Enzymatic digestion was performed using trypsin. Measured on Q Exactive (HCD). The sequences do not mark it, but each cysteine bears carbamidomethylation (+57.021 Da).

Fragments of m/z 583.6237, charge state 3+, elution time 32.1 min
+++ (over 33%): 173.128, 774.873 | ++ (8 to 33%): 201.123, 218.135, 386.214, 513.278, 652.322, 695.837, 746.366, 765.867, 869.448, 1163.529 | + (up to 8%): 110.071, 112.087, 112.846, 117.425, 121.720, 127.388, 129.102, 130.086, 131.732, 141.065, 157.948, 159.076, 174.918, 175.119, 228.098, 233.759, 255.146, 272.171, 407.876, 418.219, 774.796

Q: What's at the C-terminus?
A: R = arginine.

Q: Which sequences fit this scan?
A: SLGTSYDRPASLDNPR 99%

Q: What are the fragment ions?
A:
* 175.119 = y1
* 272.171 = y2
* 386.214 = y3
* 869.448 = y8
* 513.278 = y9²⁺
* 652.322 = y11²⁺
* 695.837 = y12²⁺
* 746.366 = y13²⁺
* 774.873 = y14²⁺
* 201.123 = b2
* 255.146 = y2-NH3
* 765.867 = y14-H2O²⁺
* 173.128 = a2
* 141.065 = int. GT-H2O
* 159.076 = int. GT
* 112.087 = Imm-R-NH3

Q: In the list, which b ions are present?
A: b2.

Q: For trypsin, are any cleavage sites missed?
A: No.

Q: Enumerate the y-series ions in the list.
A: y1, y2, y3, y8, y9, y11, y12, y13 and y14.

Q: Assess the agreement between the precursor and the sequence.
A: With a calculated m/z of 583.6236, the error comes to +0.2 ppm.